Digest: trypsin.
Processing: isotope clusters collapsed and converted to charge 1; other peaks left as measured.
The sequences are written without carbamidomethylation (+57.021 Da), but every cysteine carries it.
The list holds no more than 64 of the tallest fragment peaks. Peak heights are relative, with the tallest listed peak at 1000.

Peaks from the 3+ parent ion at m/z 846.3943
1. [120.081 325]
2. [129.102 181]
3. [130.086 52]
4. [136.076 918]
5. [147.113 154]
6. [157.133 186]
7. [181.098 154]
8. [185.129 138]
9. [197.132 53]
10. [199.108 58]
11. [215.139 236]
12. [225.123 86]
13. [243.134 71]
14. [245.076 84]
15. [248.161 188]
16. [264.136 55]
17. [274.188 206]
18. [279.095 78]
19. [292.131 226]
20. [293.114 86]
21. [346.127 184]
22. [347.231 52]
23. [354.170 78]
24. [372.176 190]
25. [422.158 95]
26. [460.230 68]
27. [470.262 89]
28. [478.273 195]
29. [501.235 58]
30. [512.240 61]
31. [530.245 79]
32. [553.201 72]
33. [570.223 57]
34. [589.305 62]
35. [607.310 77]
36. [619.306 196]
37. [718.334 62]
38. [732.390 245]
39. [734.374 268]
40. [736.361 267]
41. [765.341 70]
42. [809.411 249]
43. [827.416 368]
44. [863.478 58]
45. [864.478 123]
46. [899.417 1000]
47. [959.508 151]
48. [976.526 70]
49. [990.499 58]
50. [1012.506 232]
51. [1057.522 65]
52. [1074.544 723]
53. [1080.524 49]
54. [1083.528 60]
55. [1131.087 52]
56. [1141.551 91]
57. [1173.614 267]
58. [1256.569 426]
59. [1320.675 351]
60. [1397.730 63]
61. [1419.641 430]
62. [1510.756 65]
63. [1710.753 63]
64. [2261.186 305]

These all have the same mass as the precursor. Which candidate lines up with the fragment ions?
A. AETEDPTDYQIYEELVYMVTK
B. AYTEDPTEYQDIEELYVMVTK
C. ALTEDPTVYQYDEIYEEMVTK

C
Matched b and y ions by option: 4 for A, 5 for B and 15 for C.

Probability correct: 99%
Matched peaks:
y(1)-H2O: 129.102
y(1)-NH3: 130.086
Y immonium: 136.076
y(1): 147.113
a(2): 157.133
internal PT-H2O: 181.098
b(2): 185.129
internal PT: 199.108
internal LT: 215.139
internal EI-H2O: 225.123
internal EI: 243.134
internal ED: 245.076
y(2): 248.161
internal YQ-CO: 264.136
internal YQ: 292.131
internal YE: 293.114
internal TED: 346.127
y(3): 347.231
internal YEE: 422.158
y(4): 478.273
b(5)-H2O: 512.240
b(5): 530.245
internal YEEM: 553.201
internal YQYD: 570.223
y(5)-H2O: 589.305
y(5): 607.310
y(6)-H2O: 718.334
y(6): 736.361
y(12)-H2O²⁺: 765.341
b(8)-H2O: 809.411
b(8): 827.416
y(7): 899.417
y(8): 1012.506
y(9): 1141.551
y(10): 1256.569
y(11): 1419.641
y(13): 1710.753